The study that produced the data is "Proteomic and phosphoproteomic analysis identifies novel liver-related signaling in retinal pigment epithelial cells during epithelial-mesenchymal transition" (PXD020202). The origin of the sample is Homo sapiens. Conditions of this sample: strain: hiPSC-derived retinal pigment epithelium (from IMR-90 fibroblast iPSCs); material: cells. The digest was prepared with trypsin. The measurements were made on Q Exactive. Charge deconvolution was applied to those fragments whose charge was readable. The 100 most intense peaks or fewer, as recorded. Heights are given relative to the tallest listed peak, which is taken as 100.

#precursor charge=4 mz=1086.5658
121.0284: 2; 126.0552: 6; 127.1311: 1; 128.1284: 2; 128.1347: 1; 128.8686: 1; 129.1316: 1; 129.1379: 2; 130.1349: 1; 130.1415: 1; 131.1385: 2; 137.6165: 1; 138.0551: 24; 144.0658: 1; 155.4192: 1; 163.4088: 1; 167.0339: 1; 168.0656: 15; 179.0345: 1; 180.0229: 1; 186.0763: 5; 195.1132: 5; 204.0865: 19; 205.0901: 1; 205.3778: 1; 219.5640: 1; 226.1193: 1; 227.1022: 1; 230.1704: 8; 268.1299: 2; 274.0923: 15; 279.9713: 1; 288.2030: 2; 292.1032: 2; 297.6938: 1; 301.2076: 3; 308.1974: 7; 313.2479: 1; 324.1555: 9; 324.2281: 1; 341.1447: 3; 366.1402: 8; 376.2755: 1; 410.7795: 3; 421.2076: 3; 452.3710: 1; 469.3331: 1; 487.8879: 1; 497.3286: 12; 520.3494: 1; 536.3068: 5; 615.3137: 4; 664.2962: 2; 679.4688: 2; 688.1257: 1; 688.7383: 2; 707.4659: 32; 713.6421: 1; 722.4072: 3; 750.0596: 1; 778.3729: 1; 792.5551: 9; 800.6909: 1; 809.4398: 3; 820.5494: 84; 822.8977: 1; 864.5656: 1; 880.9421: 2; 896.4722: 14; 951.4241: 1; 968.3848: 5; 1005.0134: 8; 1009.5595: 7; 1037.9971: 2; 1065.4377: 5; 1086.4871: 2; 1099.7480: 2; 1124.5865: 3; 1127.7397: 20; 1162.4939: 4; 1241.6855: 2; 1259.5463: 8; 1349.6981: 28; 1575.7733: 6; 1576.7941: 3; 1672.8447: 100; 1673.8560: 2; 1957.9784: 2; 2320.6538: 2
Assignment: (tmt)-APVPLLPPLPPPPPEPESSEDPTSPPEPQDLSSSVC(cam)K(tmt) - 90%
Modified residues: a TMT 6/10/11-plex tag on the N-terminus, carbamidomethylation on C36 and a TMT 6/10/11-plex tag on K37; Molecular formula: C189[13C]8H310N42[15N]2O63S; Theoretical neutral mass: 4342.2336 Da; Backbone bonds with an ion: 15 of 36; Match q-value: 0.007; Protein: Methyl-CpG-binding protein 2 (MECP2, P51608); Precursor neutral mass: 4342.234 Da; Residues whose order the peaks leave open: P2-V3, P4-L5, P7-L9, P10-D21, P22-S24, P25-E27, P28-Q29, S34-V35
Ion assignments:
m/z 376.28: y1
m/z 536.31: y2
m/z 722.41: y4
m/z 809.44: y5
m/z 896.47: y6
m/z 1009.56: y7
m/z 1124.59: y8
m/z 1349.70: y10
m/z 1672.84: y13
m/z 1957.98: y16
m/z 301.21: b1
m/z 497.33: b3
m/z 707.47: b5
m/z 820.55: b6
m/z 1127.74: b9
m/z 469.33: a3
m/z 679.47: a5
m/z 792.56: a6
m/z 1099.75: a9
m/z 195.11: int. PP
m/z 226.12: int. PQ
m/z 227.10: int. PE
m/z 308.20: int. LPP
m/z 324.16: int. PPE
m/z 324.23: int. PLL
m/z 341.14: int. PQD
m/z 421.21: int. PPPE
m/z 520.35: int. PVPLL
m/z 615.31: int. PPPPPE
m/z 664.30: int. PPEPQD
m/z 230.17: cleaved tag
m/z 127.13: tag reporter
m/z 128.13: tag reporter
m/z 128.13: tag reporter
m/z 129.13: tag reporter
m/z 129.14: tag reporter
m/z 130.13: tag reporter
m/z 130.14: tag reporter
m/z 131.14: tag reporter
m/z 1673.86: y13 iso1